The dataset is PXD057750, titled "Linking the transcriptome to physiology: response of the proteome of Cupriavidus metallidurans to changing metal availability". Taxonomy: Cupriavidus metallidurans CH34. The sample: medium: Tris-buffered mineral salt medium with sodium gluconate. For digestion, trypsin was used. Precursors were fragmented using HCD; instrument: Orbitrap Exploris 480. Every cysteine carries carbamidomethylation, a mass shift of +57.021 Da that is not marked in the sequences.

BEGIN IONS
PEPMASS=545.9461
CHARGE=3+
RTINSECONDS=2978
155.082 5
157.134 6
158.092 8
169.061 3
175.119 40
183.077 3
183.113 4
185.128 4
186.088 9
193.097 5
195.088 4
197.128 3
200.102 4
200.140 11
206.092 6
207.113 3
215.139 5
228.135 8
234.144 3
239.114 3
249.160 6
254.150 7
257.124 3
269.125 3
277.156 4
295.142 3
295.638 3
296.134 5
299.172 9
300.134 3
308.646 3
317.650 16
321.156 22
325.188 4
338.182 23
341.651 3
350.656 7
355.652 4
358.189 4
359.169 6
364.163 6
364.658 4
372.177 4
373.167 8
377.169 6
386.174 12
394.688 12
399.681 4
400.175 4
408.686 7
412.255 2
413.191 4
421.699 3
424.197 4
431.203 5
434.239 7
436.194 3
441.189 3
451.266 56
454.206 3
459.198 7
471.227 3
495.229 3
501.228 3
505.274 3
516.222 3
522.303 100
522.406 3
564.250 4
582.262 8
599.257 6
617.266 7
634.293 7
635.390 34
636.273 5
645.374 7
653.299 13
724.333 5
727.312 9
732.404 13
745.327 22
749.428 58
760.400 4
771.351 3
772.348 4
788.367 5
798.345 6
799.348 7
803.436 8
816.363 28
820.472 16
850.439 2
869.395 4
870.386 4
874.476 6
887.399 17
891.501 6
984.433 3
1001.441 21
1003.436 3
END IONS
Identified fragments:
| m/z | ion |
|---|---|
| 175.119 | y1 |
| 338.182 | y2 |
| 451.266 | y3 |
| 522.303 | y4 |
| 635.390 | y5 |
| 749.428 | y6 |
| 820.472 | y7 |
| 891.501 | y8 |
| 459.198 | b4 |
| 516.222 | b5 |
| 617.266 | b6 |
| 745.327 | b7 |
| 373.167 | b7²⁺ |
| 816.363 | b8 |
| 408.686 | b8²⁺ |
| 887.399 | b9 |
| 1001.441 | b10 |
| 501.228 | b10²⁺ |
| 158.092 | y1-NH3 |
| 321.156 | y2-NH3 |
| 434.239 | y3-NH3 |
| 505.274 | y4-NH3 |
| 732.404 | y6-NH3 |
| 803.436 | y7-NH3 |
| 874.476 | y8-NH3 |
| 441.189 | b4-H2O |
| 599.257 | b6-H2O |
| 300.134 | b6-H2O²⁺ |
| 727.312 | b7-H2O |
| 364.163 | b7-H2O²⁺ |
| 798.345 | b8-H2O |
| 399.681 | b8-H2O²⁺ |
| 400.175 | b8-NH3²⁺ |
| 869.395 | b9-H2O |
| 193.097 | a2 |
| 431.203 | a4 |
| 788.367 | a8 |
| 157.134 | LA-CO internal |
| 185.128 | LA internal |
| 186.088 | AN internal |
| 195.088 | HG internal |
| 200.102 | QA internal |
| 200.140 | NL-CO internal |
| 228.135 | NL internal |
| 239.114 | TH internal |
| 249.160 | LY-CO internal |
| 257.124 | AAN internal |
| 277.156 | LY internal |
| 296.134 | GTH internal |
| 299.172 | ANL internal |
| 412.255 | NLAL internal |
| 424.197 | HGTQ internal |
Top candidate: YGTHGTQAANLALYR
Confidence in the match: 99%
Modified residues: none; Calculated mass: 1634.8165 Da; Error: -0.0 ppm; Intensity explained: 74%; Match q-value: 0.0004; Protein's organism: Cupriavidus metallidurans; Peptide ends: one end was not made by the enzyme